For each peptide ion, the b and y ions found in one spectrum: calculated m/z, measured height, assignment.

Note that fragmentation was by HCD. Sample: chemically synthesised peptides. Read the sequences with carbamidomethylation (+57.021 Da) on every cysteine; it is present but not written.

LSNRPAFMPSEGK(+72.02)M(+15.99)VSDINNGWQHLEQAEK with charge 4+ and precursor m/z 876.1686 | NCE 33
  Mz = 147.113 ab = 2568 ion = y_1
  Mz = 201.123 ab = 1300 ion = b_2
  Mz = 276.155 ab = 1100 ion = y_2
  Mz = 347.193 ab = 978 ion = y_3
  Mz = 393.716 ab = 564 ion = b_7++
  Mz = 427.722 ab = 756 ion = y_7++
  Mz = 459.237 ab = 871 ion = b_8++
  Mz = 471.267 ab = 1399 ion = b_4
  Mz = 475.251 ab = 1051 ion = y_4
  Mz = 604.294 ab = 1378 ion = y_5
  Mz = 613.302 ab = 1597 ion = y_10++
  Mz = 639.357 ab = 656 ion = b_6
  Mz = 717.378 ab = 2393 ion = y_6
  Mz = 744.369 ab = 1026 ion = b_13++
  Mz = 786.426 ab = 4160 ion = b_7
  Mz = 854.437 ab = 3730 ion = y_7
  Mz = 867.421 ab = 615 ion = b_15++
  Mz = 917.466 ab = 10000 ion = b_8
  Mz = 982.495 ab = 1027 ion = y_8
  Mz = 1101.551 ab = 1517 ion = b_10
  Mz = 1168.575 ab = 747 ion = y_9
  Mz = 1225.596 ab = 2429 ion = y_10
  Mz = 1230.594 ab = 2598 ion = b_11
  Mz = 1287.615 ab = 1984 ion = b_12

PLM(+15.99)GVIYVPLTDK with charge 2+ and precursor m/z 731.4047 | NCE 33
  Mz = 147.113 ab = 1309 ion = y_1
  Mz = 211.144 ab = 3459 ion = b_2
  Mz = 262.140 ab = 1145 ion = y_2
  Mz = 358.180 ab = 2480 ion = b_3
  Mz = 363.187 ab = 1920 ion = y_3
  Mz = 415.201 ab = 1375 ion = b_4
  Mz = 476.271 ab = 280 ion = y_4
  Mz = 514.269 ab = 1897 ion = b_5
  Mz = 573.324 ab = 10000 ion = y_5
  Mz = 627.353 ab = 833 ion = b_6
  Mz = 672.393 ab = 1619 ion = y_6
  Mz = 790.417 ab = 1100 ion = b_7
  Mz = 835.456 ab = 2639 ion = y_7
  Mz = 889.485 ab = 458 ion = b_8
  Mz = 948.540 ab = 2422 ion = y_8
  Mz = 1047.609 ab = 396 ion = y_9
  Mz = 1104.630 ab = 1578 ion = y_10
  Mz = 1251.665 ab = 767 ion = y_11

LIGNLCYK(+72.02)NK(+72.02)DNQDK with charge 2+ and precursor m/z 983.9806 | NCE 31
  Mz = 147.113 ab = 2712 ion = y_1
  Mz = 227.175 ab = 8408 ion = b_2
  Mz = 262.140 ab = 5117 ion = y_2
  Mz = 284.197 ab = 2264 ion = b_3
  Mz = 390.198 ab = 1127 ion = y_3
  Mz = 398.240 ab = 8188 ion = b_4
  Mz = 504.241 ab = 5732 ion = y_4
  Mz = 511.324 ab = 4062 ion = b_5
  Mz = 619.268 ab = 5146 ion = y_5
  Mz = 648.807 ab = 644 ion = y_9++
  Mz = 671.354 ab = 639 ion = b_6
  Mz = 819.384 ab = 2529 ion = y_6
  Mz = 834.418 ab = 467 ion = b_7
  Mz = 933.427 ab = 9976 ion = y_7
  Mz = 1133.543 ab = 10000 ion = y_8
  Mz = 1148.577 ab = 75 ion = b_9
  Mz = 1296.607 ab = 7925 ion = y_9
  Mz = 1740.786 ab = 75 ion = y_13

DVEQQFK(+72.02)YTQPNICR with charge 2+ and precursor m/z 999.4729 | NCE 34
  Mz = 175.119 ab = 8340 ion = y_1
  Mz = 215.103 ab = 10000 ion = b_2
  Mz = 344.145 ab = 5210 ion = b_3
  Mz = 472.204 ab = 3730 ion = b_4
  Mz = 600.262 ab = 3569 ion = b_5
  Mz = 747.331 ab = 2729 ion = b_6

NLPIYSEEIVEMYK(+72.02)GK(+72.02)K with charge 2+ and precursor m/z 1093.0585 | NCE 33
  Mz = 147.113 ab = 5332 ion = y_1
  Mz = 228.134 ab = 7622 ion = b_2
  Mz = 325.187 ab = 9727 ion = b_3
  Mz = 347.229 ab = 2563 ion = y_2
  Mz = 404.250 ab = 10000 ion = y_3
  Mz = 604.366 ab = 9424 ion = y_4
  Mz = 767.430 ab = 3989 ion = y_5
  Mz = 898.470 ab = 7910 ion = y_6
  Mz = 1027.513 ab = 6646 ion = y_7
  Mz = 1126.581 ab = 6650 ion = y_8
  Mz = 1239.665 ab = 1951 ion = y_9
  Mz = 1368.708 ab = 2079 ion = y_10
  Mz = 1497.750 ab = 2263 ion = y_11
  Mz = 1584.783 ab = 1876 ion = y_12
  Mz = 1747.846 ab = 2021 ion = y_13

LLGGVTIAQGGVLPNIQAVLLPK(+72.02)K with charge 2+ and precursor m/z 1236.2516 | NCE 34
  Mz = 147.113 ab = 269 ion = y_1
  Mz = 227.175 ab = 905 ion = b_2
  Mz = 284.197 ab = 546 ion = b_3
  Mz = 341.218 ab = 669 ion = b_4
  Mz = 347.229 ab = 1117 ion = y_2
  Mz = 440.287 ab = 856 ion = b_5
  Mz = 444.282 ab = 10000 ion = y_3
  Mz = 541.334 ab = 1422 ion = b_6
  Mz = 557.366 ab = 2029 ion = y_4
  Mz = 654.419 ab = 548 ion = b_7
  Mz = 670.450 ab = 1072 ion = y_5
  Mz = 725.456 ab = 343 ion = b_8
  Mz = 769.518 ab = 635 ion = y_6
  Mz = 840.555 ab = 608 ion = y_7
  Mz = 853.514 ab = 368 ion = b_9
  Mz = 910.536 ab = 153 ion = b_10
  Mz = 967.557 ab = 249 ion = b_11
  Mz = 968.614 ab = 551 ion = y_8
  Mz = 1066.625 ab = 456 ion = b_12
  Mz = 1081.698 ab = 242 ion = y_9
  Mz = 1179.710 ab = 411 ion = b_13
  Mz = 1195.741 ab = 134 ion = y_10
  Mz = 1276.762 ab = 109 ion = b_14
  Mz = 1292.794 ab = 3525 ion = y_11
  Mz = 1405.878 ab = 1133 ion = y_12
  Mz = 1504.946 ab = 234 ion = y_13
  Mz = 1561.968 ab = 497 ion = y_14
  Mz = 1618.989 ab = 1312 ion = y_15
  Mz = 1747.048 ab = 417 ion = y_16
  Mz = 1818.085 ab = 866 ion = y_17
  Mz = 1931.169 ab = 109 ion = y_18